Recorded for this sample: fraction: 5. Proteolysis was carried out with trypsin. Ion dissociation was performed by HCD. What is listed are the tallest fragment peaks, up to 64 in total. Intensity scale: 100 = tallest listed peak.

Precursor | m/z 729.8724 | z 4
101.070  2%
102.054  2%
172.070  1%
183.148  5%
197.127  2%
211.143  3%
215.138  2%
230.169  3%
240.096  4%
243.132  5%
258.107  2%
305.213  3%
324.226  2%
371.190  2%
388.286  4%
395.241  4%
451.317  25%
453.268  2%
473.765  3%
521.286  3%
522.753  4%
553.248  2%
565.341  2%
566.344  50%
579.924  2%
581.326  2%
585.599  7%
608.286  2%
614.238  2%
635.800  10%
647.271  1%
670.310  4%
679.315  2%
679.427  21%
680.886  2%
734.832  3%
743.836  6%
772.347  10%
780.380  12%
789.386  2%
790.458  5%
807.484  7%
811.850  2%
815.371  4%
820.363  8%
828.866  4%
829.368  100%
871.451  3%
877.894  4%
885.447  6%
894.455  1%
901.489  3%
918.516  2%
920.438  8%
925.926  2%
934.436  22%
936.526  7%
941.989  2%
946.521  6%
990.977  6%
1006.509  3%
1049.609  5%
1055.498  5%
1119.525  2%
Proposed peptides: {"(tmtpro)-TDSVRT(ph)PESEGNPLLEQLDK(tmtpro)": "65%", "(tmtpro)-TDS(ph)VRTPESEGNPLLEQLDK(tmtpro)": "30%"}
Peak annotations (top candidate): 101.070: Imm-Q, 102.054: Imm-E, 172.070: internal GN, 183.148: internal PL-CO, 211.143: internal PL, 215.138: internal LE-CO, 240.096: internal EQ-H2O, 243.132: internal LE, 258.107: internal EQ, 305.213: whole tag, 324.226: internal PLL, 371.190: internal LEQ, 395.241: y4-H2O 2+, 451.317: y1, 453.268: internal PLLE, 473.765: b6-H3PO4 2+, 521.286: b2, 522.753: b6 2+, 566.344: y2, 581.326: internal PLLEQ, 614.238: internal PESEGN, 635.800: b8 2+, 670.310: b9-H2O 2+, 679.315: b9 2+, 679.427: y3, 734.832: b10-H2O 2+, 743.836: b10 2+, 772.347: b11 2+, 780.380: b12-H3PO4 2+, 790.458: y4-NH3, 807.484: y4, 820.363: b12-H2O 2+, 829.368: b12 2+, 877.894: b13 2+, 885.447: b14-H3PO4 2+, 918.516: y5-H2O, 925.926: b14-NH3 2+, 934.436: b14 2+, 936.526: y5, 941.989: b15-H3PO4 2+, 946.521: b6-H3PO4, 990.977: b15 2+, 1006.509: b16-H3PO4 2+, 1049.609: y6, 1055.498: b16 2+, 1119.525: b17 2+